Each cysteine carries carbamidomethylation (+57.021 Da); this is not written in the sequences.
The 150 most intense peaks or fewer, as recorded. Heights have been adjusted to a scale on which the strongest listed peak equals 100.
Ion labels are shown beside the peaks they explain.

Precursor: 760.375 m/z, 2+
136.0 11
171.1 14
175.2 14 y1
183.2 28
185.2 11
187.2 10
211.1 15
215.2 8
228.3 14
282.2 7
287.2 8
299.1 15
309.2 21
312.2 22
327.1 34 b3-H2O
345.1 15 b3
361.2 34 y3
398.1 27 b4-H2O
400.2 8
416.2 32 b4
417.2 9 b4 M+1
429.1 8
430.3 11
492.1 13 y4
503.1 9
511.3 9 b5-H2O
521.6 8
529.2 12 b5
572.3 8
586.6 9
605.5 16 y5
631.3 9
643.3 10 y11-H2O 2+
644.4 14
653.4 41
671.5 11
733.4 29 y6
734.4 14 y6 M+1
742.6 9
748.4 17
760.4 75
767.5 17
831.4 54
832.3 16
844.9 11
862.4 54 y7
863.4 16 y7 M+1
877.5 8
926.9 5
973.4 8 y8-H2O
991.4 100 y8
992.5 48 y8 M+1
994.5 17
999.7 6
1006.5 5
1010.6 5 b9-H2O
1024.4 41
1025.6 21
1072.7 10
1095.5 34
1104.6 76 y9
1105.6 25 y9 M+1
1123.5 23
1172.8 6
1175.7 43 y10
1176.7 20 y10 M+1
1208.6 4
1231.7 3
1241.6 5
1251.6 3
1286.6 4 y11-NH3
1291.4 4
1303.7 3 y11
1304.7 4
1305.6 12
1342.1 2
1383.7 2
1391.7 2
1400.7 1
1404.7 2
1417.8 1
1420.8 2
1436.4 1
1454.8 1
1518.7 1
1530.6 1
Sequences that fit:
- ESQALEEQLMSVR (0.99)
Modifications: none; Molecular formula: C62H106N18O24S; Monoisotopic mass: 1518.7348 Da; Bonds covered: 10 of 12; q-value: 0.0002

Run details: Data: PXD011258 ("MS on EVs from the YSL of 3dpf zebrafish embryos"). Derived from Danio rerio. Recorded for this sample: material: extracellular vesicles. Protein cleavage by trypsin. Spectra were recorded on LTQ Orbitrap using HCD fragmentation. Fragment m/z values are accurate only to about 0.5.